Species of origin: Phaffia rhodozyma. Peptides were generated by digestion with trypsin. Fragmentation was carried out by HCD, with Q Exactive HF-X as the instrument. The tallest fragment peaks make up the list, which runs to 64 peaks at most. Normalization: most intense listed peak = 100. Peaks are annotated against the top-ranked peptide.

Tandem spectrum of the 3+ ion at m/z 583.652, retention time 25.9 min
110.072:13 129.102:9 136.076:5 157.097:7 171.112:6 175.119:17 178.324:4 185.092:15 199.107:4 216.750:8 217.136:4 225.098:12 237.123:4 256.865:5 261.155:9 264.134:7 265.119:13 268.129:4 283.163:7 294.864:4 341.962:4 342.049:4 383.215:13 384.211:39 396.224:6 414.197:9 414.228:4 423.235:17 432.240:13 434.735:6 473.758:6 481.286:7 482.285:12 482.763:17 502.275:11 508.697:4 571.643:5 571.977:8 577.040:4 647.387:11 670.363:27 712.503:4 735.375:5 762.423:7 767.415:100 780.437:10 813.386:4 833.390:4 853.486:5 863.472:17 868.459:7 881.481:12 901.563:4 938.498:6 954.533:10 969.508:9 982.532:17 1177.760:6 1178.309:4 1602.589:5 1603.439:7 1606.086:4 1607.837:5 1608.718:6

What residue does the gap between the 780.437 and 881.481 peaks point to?
They sit 101.044 apart, and that matches threonine (T) (residue mass 101.048).

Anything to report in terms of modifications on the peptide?
No reportable modification.

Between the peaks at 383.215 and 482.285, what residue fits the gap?
The separation is 99.070, consistent with valine (V) at residue mass 99.068.

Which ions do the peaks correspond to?
mz,ion
175.119,y1+
383.215,y3+
482.285,y4+
670.363,y6+
767.415,y7+
384.211,y7++
868.459,y8+
434.735,y8++
969.508,y9+
481.286,b4+
780.437,b7+
881.481,b8+
982.532,b9+
762.423,b7-H2O+
863.472,b8-H2O+
432.240,b8-H2O++
482.763,b9-H2O++
853.486,a8+
954.533,a9+
157.097,int(PS-CO)
171.112,int(VA)
185.092,int(PS)
199.107,int(TP)
414.197,int(NTPT)
110.072,immonium H

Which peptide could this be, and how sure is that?
RPINTPTTTPSTVAHR 99%

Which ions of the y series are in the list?
y1, y3, y4, y6, y7, y8 and y9.

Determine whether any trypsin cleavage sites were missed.
No, none.

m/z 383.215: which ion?
The signal at m/z 383.215 is annotated y3+: the last 3 residues (AHR), charge 1+.